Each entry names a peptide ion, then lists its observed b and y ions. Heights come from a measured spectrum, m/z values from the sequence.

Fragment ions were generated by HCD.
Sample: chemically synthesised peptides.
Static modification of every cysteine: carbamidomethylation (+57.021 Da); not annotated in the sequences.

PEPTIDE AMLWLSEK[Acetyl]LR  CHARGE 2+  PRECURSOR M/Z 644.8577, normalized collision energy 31
175.119, int 7 [y1]
203.085, int 46 [b2]
288.203, int 4 [y2]
316.169, int 26 [b3]
458.309, int 8 [y3]
487.277, int 3 [y7²⁺]
502.248, int 13 [b4]
587.351, int 15 [y4]
615.332, int 4 [b5]
674.383, int 93 [y5]
787.467, int 100 [y6]
973.547, int 70 [y7]
1086.631, int 23 [y8]

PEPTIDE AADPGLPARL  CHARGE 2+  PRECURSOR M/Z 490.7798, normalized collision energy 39
143.081, int 24 [b2]
258.108, int 9 [b3]
288.203, int 2 [y2]
359.240, int 2 [y3]
362.229, int 12 [y7²⁺]
412.183, int 2 [b5]
456.293, int 100 [y4]
569.377, int 14 [y5]
626.398, int 54 [y6]
723.451, int 64 [y7]
838.478, int 2 [y8]

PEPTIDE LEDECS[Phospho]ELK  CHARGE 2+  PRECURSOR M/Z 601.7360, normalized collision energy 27
147.113, int 10 [y1]
243.134, int 61 [b2]
260.197, int 6 [y2]
358.161, int 10 [b3]
389.239, int 4 [y3]
487.203, int 4 [b4]
556.238, int 4 [y4]
716.268, int 10 [y5]
845.311, int 9 [y6]
960.338, int 100 [y7]
1089.381, int 23 [y8]

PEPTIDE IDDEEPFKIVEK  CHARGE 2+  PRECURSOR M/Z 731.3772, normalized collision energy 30
147.113, int 24 [y1]
229.118, int 20 [b2]
276.155, int 23 [y2]
344.145, int 26 [b3]
375.224, int 19 [y3]
430.766, int 8 [y7²⁺]
473.188, int 16 [b4]
488.308, int 14 [y4]
495.287, int 3 [y8²⁺]
544.269, int 1 [b9²⁺]
559.808, int 12 [y9²⁺]
602.230, int 12 [b5]
616.403, int 8 [y5]
617.322, int 49 [y10²⁺]
674.835, int 56 [y11²⁺]
699.283, int 2 [b6]
763.471, int 5 [y6]
846.352, int 3 [b7]
860.524, int 100 [y7]
974.447, int 8 [b8]
989.567, int 19 [y8]
1087.531, int 15 [b9]
1118.609, int 9 [y9]
1186.599, int 11 [b10]
1233.636, int 16 [y10]
1315.642, int 9 [b11]
1348.663, int 12 [y11]

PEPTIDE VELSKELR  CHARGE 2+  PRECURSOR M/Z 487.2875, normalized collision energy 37
175.119, int 19 [y1]
229.118, int 63 [b2]
273.174, int 5 [y4²⁺]
288.203, int 43 [y2]
316.690, int 17 [y5²⁺]
342.202, int 3 [b3]
373.232, int 18 [y6²⁺]
417.246, int 22 [y3]
437.753, int 13 [y7²⁺]
545.341, int 26 [y4]
632.373, int 100 [y5]
686.372, int 1 [b6]
745.457, int 95 [y6]
874.499, int 36 [y7]

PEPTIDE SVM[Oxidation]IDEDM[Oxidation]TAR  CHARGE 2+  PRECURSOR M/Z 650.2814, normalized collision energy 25
175.119, int 4 [y1]
187.108, int 16 [b2]
246.156, int 3 [y2]
334.143, int 48 [b3]
347.204, int 5 [y3]
447.227, int 7 [b4]
494.239, int 5 [y4]
557.231, int 100 [y9²⁺]
562.254, int 4 [b5]
606.765, int 4 [y10²⁺]
609.266, int 12 [y5]
738.309, int 16 [y6]
853.336, int 65 [y7]
966.420, int 47 [y8]
1113.455, int 22 [y9]

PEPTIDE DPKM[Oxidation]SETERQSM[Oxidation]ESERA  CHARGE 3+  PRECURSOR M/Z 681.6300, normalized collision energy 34
213.087, int 13 [b2]
246.156, int 7 [y2]
341.182, int 13 [b3]
462.231, int 10 [y4]
555.254, int 10 [y9²⁺]
591.273, int 3 [y5]
619.775, int 7 [y10²⁺]
670.299, int 20 [y11²⁺]
734.820, int 17 [y12²⁺]
778.336, int 90 [y13²⁺]
825.341, int 3 [y7]
851.854, int 100 [y14²⁺]
915.901, int 13 [y15²⁺]

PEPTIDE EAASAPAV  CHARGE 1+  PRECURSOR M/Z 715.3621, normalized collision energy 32
189.123, int 5 [y2]
201.087, int 9 [b2]
272.124, int 7 [b3]
286.176, int 100 [y3]
357.213, int 9 [y4]
359.156, int 8 [b4]
430.193, int 5 [b5]
527.246, int 1 [b6]

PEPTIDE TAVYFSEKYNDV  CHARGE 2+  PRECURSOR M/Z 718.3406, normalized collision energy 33
118.086, int 4 [y1]
173.092, int 100 [b2]
233.113, int 9 [y2]
272.160, int 51 [b3]
435.224, int 4 [b4]
638.314, int 18 [y5]
767.357, int 9 [y6]
854.389, int 24 [y7]
1001.457, int 24 [y8]
1089.525, int 2 [b9]
1164.521, int 17 [y9]
1263.589, int 4 [y10]

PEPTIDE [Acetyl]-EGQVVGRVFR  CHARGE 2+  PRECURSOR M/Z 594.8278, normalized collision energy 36
175.119, int 66 [y1]
229.082, int 19 [b2]
317.693, int 3 [y5²⁺]
322.187, int 8 [y2]
357.140, int 40 [b3]
367.227, int 4 [y6²⁺]
384.704, int 1 [b7²⁺]
416.761, int 6 [y7²⁺]
421.256, int 11 [y3]
456.209, int 24 [b4]
509.301, int 100 [y9²⁺]
555.277, int 3 [b5]
634.378, int 7 [y5]
733.447, int 9 [y6]
768.400, int 8 [b7]
832.515, int 4 [y7]
867.468, int 7 [b8]
1014.537, int 17 [b9]
1017.595, int 1 [y9]

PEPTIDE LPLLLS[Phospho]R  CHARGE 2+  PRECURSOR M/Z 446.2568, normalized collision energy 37
175.119, int 13 [y1]
211.144, int 100 [b2]
324.228, int 17 [b3]
437.312, int 2 [b4]
568.285, int 2 [y4]

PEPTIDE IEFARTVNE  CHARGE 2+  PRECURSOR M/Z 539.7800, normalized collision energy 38
148.060, int 19 [y1]
243.134, int 37 [b2]
262.103, int 9 [y2]
390.202, int 2 [b3]
617.341, int 4 [b5]
618.321, int 8 [y5]
689.358, int 29 [y6]
718.388, int 6 [b6]
817.457, int 5 [b7]
836.426, int 100 [y7]
931.500, int 4 [b8]
965.469, int 38 [y8]

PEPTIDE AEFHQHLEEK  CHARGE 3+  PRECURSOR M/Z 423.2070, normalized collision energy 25
147.113, int 25 [y1]
201.087, int 46 [b2]
276.155, int 21 [y2]
405.198, int 11 [y3]
460.733, int 43 [y7²⁺]
518.282, int 24 [y4]
534.267, int 100 [y8²⁺]
561.254, int 14 [b9²⁺]
598.788, int 25 [y9²⁺]
655.341, int 8 [y5]
783.400, int 10 [y6]

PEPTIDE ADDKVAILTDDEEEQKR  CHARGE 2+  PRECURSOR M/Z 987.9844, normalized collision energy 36
175.119, int 50 [y1]
187.071, int 13 [b2]
302.098, int 17 [b3]
303.214, int 10 [y2]
430.193, int 27 [b4]
431.272, int 24 [y3]
529.262, int 77 [b5]
560.315, int 20 [y4]
600.299, int 50 [b6]
689.358, int 23 [y5]
713.383, int 22 [b7]
818.400, int 59 [y6]
933.427, int 51 [y7]
1048.454, int 27 [y8]
1149.502, int 69 [y9]
1262.586, int 100 [y10]
1286.611, int 3 [b12]
1375.670, int 52 [y11]
1446.707, int 91 [y12]
1545.776, int 25 [y13]